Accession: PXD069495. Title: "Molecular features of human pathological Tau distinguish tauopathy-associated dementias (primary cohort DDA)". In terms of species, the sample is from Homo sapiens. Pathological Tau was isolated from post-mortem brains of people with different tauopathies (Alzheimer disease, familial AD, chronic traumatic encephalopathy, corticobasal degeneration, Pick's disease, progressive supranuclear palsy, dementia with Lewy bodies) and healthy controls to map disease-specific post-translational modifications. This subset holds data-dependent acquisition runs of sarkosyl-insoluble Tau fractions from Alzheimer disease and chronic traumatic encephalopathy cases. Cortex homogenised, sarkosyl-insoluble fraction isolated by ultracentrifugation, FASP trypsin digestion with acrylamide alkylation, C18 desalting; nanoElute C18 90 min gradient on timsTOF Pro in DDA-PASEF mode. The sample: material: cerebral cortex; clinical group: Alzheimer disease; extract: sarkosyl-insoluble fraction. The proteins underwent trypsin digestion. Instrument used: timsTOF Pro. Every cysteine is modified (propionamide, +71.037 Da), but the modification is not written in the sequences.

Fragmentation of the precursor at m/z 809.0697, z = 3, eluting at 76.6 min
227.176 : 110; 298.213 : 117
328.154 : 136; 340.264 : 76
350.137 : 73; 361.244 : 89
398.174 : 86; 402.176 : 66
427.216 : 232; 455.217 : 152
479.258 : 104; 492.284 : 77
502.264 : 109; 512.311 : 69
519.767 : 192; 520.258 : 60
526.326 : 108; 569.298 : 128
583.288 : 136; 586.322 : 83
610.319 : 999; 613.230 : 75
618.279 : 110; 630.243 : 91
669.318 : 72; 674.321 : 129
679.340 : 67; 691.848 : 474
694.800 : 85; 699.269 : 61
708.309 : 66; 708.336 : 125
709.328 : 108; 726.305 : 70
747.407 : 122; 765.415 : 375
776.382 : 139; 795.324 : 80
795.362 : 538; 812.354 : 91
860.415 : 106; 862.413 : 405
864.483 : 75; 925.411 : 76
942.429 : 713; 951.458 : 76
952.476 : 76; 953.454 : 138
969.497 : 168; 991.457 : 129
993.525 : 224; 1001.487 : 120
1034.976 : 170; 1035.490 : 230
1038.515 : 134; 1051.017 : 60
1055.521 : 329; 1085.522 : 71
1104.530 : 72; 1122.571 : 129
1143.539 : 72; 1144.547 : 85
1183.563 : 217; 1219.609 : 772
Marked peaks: 479.258 is y4, 708.336 is y6, 795.362 is y7, 942.429 is y8, 1055.521 is y9, 1183.563 is y10, 227.176 is b2, 340.264 is b3, 526.326 is b5, 969.497 is b9, 1143.539 is b10, 925.411 is y8-NH3, 583.288 is y10-H2O++, 952.476 is b9-NH3, 298.213 is int LIA, 1144.547 is b10 isotope
ID: ILIADSNNQCVQIFSNDGQFK (99%)
Elemental formula: C105H165N29O35S
Calculated mass: 2424.1744 Da
Mass error: +5.3 ppm
Protein's organism: Homo sapiens
Residues the ladder does not order: A4-D5, S6-Q9, N16-D17, G18-K21
Probably mixed in: SFYPEEVSSMVLTK (2+, m/z 808.90): 361.244 is y3, 765.415 is y7, 864.483 is y8, 993.525 is y9, 1122.571 is y10